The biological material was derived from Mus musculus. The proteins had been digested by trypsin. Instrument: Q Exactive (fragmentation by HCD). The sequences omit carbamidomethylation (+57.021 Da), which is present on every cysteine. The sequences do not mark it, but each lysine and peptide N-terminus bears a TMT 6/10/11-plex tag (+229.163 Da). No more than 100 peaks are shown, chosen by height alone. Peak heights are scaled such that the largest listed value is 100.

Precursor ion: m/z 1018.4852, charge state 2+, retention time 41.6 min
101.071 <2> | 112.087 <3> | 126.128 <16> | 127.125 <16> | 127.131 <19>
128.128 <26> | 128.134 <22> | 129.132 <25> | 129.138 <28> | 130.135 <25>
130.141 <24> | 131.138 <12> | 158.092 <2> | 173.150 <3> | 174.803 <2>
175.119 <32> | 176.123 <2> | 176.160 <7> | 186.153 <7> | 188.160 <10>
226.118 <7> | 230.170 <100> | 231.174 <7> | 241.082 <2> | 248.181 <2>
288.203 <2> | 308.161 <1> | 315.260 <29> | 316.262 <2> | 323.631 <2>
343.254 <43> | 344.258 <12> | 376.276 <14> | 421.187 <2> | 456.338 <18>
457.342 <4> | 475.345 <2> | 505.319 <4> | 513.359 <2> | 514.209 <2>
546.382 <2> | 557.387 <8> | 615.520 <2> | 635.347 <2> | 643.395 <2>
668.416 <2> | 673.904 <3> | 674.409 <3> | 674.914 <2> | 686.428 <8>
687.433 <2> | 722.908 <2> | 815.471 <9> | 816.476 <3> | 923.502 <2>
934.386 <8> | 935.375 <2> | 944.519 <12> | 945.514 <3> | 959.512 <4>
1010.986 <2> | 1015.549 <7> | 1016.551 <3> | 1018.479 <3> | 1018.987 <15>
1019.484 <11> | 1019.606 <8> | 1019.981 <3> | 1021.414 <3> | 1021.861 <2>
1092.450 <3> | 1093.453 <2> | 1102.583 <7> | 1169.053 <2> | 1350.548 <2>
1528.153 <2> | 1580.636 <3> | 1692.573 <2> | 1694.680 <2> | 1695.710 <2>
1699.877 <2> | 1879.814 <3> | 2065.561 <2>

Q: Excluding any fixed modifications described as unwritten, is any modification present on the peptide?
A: No, nothing to report.

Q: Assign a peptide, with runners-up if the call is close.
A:
  ILTEEEASPQCQMDR	0.99

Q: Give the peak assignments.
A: 230.170 (cleaved tag); 343.254 (b1); 175.119 (y1); 315.260 (a1); 129.138 (tag reporter); 128.128 (tag reporter); 129.132 (tag reporter); 130.135 (tag reporter); 130.141 (tag reporter); 128.134 (tag reporter); 127.131 (tag reporter); 456.338 (b2); 127.125 (tag reporter); 126.128 (tag reporter); 131.138 (tag reporter); 944.519 (b6); 344.258 (b1 M+1); 815.471 (b5); 557.387 (b3); 686.428 (b4); 934.386 (y7); 231.174 (cleaved tag M+1); 226.118 (int PQ); 1015.549 (b7); 1102.583 (b8); 457.342 (b2 M+1); 1018.479 (parent 2+); 945.514 (b6 M+1); 112.087 (Imm-R-NH3); 1092.450 (y9); 1021.414 (y8); 1016.551 (b7 M+1); 1580.636 (y13); 816.476 (b5 M+1); 421.187 (y3); 514.209 (int PQCQ); 668.416 (b4-H2O); 158.092 (y1-NH3); 1350.548 (y11); 176.123 (y1 M+1); 687.433 (b4 M+1); 1093.453 (y9 M+1); 316.262 (a1 M+1); 101.071 (Imm-Q)